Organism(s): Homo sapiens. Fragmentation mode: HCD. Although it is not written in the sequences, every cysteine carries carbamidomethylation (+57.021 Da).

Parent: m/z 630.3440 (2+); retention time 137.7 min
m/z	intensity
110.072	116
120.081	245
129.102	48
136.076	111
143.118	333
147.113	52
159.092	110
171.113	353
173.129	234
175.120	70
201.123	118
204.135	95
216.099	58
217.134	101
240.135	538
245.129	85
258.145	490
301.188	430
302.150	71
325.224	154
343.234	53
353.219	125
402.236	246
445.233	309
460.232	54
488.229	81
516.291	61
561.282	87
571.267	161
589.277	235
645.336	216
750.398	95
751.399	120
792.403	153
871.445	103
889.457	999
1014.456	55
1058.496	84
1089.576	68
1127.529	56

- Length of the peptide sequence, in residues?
  A total of 12 residues.

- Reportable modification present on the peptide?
  Negative.

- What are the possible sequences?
  1. GLSLPFGWTPGK [very high, 99%]

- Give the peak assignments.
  {"120.081": "immonium F", "129.102": "y1-H2O", "143.118": "a2", "147.113": "y1", "159.092": "immonium W", "171.113": "b2", "173.129": "internal-LS-CO", "201.123": "internal-LS", "204.135": "y2", "217.134": "internal-PF-CO", "240.135": "b3-H2O", "245.129": "internal-PF", "258.145": "b3", "301.188": "y3", "302.150": "internal-PFG", "353.219": "b4-H2O", "402.236": "y4", "445.233": "y8++", "488.229": "internal-PFGW", "589.277": "internal-PFGWT", "645.336": "y6", "792.403": "y7", "871.445": "y8-H2O", "889.457": "y8", "1089.576": "y10"}

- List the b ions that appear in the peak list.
  b2 and b3.

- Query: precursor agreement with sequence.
  The m/z should be 630.3428 in theory, so the error is +1.9 ppm.